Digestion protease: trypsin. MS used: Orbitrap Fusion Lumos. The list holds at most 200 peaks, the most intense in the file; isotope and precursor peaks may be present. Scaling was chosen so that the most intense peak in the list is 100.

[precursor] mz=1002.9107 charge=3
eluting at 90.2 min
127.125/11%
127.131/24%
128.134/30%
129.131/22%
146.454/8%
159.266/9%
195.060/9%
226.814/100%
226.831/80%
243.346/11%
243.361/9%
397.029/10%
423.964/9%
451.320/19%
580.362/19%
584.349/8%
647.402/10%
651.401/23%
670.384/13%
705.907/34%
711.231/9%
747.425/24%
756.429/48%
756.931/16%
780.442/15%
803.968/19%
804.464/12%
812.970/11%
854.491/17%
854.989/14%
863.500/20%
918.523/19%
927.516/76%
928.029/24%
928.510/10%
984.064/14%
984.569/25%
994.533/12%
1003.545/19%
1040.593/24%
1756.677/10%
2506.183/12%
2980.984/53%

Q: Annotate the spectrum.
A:
127.125 tag reporter
127.131 tag reporter
128.134 tag reporter
129.131 tag reporter
451.320 y1
580.362 y2
584.349 b5++
651.401 y3
670.384 b7++
705.907 b8++
747.425 b9-H2O++
756.429 b9++
756.931 b9++ isotope
780.442 y4
803.968 b10-H2O++
804.464 b10-H2O++ isotope
812.970 b10++
854.491 b11-H2O++
854.989 b11-H2O++ isotope
863.500 b11++
918.523 b12-H2O++
927.516 y5
984.064 b13++
984.569 b13++ isotope
1040.593 y6

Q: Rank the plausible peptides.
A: (tmtpro)-SK(tmtpro)N(deam)DITAATLTQIIFEAEK(tmtpro) (prob. 90%)

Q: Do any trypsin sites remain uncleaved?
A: Missed after K2; count 1.